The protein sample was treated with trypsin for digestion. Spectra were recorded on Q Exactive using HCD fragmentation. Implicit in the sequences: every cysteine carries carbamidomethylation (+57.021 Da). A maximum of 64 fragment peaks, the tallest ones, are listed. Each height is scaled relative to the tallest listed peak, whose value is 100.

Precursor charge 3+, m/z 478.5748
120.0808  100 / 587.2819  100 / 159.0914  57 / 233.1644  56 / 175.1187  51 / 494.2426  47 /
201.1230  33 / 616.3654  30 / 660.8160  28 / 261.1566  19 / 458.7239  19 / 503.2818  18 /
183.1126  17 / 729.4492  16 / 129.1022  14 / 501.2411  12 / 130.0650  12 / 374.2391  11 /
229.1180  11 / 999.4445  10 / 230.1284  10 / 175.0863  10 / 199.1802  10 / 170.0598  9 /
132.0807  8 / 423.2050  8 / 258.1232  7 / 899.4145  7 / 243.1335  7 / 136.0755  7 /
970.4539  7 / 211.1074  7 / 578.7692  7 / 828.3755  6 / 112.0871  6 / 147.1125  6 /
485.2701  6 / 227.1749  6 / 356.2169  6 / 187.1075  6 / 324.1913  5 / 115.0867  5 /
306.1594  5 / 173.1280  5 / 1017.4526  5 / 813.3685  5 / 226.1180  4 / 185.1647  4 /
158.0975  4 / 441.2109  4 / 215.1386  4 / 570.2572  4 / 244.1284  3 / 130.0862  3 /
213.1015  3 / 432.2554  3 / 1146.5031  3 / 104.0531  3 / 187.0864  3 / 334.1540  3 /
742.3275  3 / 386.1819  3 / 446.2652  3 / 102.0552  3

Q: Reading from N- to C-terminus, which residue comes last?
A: Residue: arginine (R).

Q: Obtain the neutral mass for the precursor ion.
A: M = (m/z − 1.00728) × 3 = 1432.703 Da.

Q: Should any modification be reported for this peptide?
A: The answer is no.

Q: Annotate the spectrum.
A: 175.1187: y1; 501.2411: y4; 423.2050: y7(2+); 458.7239: y8(2+); 494.2426: y9(2+); 587.2819: y10(2+); 660.8160: y11(2+); 261.1566: b2; 386.1819: y3-18; 828.3755: y7-17; 899.4145: y8-17; 970.4539: y9-17; 578.7692: y10-17(2+); 233.1644: a2; 230.1284: internal-WA-28; 258.1232: internal-WA; 306.1594: internal-FW-28; 334.1540: internal-FW; 104.0531: Imm-M; 112.0871: Imm-R-17; 120.0808: Imm-F; 159.0914: Imm-W

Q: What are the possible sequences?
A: LFWAAGMRPNDR
Estimated confidence: 99%
Not ruled out: n/a